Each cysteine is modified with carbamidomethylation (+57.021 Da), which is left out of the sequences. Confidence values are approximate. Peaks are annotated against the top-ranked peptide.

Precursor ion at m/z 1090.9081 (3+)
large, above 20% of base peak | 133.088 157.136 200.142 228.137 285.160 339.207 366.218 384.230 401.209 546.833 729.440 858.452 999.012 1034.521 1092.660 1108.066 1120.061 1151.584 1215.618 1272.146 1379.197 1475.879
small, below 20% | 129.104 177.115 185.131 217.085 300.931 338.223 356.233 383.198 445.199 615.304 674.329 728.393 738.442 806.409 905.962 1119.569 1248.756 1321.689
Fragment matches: y22^2+ (1272.146), y20^2+ (1151.584), y21^2+ (1215.618), y24^2+ (1379.197), b4 (401.209), y19^2+ (1108.066), a2 (157.136), y18^2+ (1034.521), y17^2+ (999.012), b7 (728.393), b2 (185.131), b4-H2O (383.198), y15^2+ (905.962), y23^2+ (1321.689), int. SEID (445.199)
Interpretation: AISEIDVLQSFASVSESQQFTRPIFSNNR (0.90)
PTMs: none | Elemental formula: C143H224N40O48 | Calculated mass: 3269.6317 Da | Precursor error: +21.6 ppm | Share of listed intensity explained: 40% | Backbone bonds with an ion: 11 of 28 | Source protein: DNA mismatch repair protein MutS (mutS, A0A1D2LYB1) | Species: Brochothrix thermosphacta | Neutral mass: 3269.702 Da

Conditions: Sample conditions: material: bacterial cells; medium: meat simulation medium; time: exponential growth phase. Protein cleavage by trypsin. Mass spectrometer: Q Exactive HF-X. Fragmentation method: HCD.